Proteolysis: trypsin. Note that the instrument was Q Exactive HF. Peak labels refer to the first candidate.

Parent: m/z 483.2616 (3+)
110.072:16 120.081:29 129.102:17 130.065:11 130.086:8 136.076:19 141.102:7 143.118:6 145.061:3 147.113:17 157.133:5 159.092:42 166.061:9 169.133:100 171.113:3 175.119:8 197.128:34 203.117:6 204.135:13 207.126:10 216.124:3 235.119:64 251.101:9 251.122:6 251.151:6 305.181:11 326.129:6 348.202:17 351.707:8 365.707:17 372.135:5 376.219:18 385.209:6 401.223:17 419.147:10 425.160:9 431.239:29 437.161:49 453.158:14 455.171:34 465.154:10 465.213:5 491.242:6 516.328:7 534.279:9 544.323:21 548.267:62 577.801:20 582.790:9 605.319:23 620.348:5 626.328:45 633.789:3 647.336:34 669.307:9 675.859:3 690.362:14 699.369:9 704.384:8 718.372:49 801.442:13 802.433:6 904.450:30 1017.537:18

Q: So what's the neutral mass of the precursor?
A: With 1.00728 as the proton mass, (m/z − 1.00728) × 3 = 1446.763 Da.

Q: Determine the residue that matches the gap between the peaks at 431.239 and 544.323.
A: The separation is 113.084, consistent with leucine or isoleucine (L/I) at residue mass 113.084.

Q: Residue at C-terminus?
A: Lysine [K].

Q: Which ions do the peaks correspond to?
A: 147.11 y1 +K, 204.14 y2 +G, 305.18 y3 +T, 376.22 y4 +A, 491.24 y5 +D, 548.27 y6 +G, 647.34 y7 +V, 718.37 y8 +A, 904.45 y9 +W, 1017.54 y10 +L, 577.80 y11(2+) +H, 626.33 y12(2+) +P, 675.86 y13(2+) +V, 197.13 b2 +PV, 431.24 b4 +PH, 216.12 b4(2+), 544.32 b5 +L, 365.71 b6(2+) +W, 801.44 b7 +A, 401.22 b7(2+), 129.10 y1-H2O, 130.09 y1-NH3, 169.13 a2, 516.33 a5, 143.12 internal-AV-CO, 171.11 internal-AV, 235.12 internal-PH, 251.15 internal-HL, 348.20 internal-PHL, 534.28 internal-PHLW, 605.32 internal-PHLWA, 704.38 internal-PHLWAV, 110.07 immonium H, 159.09 immonium W

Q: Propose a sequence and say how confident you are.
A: {"PVPHLWAVGDATGK": "99%"}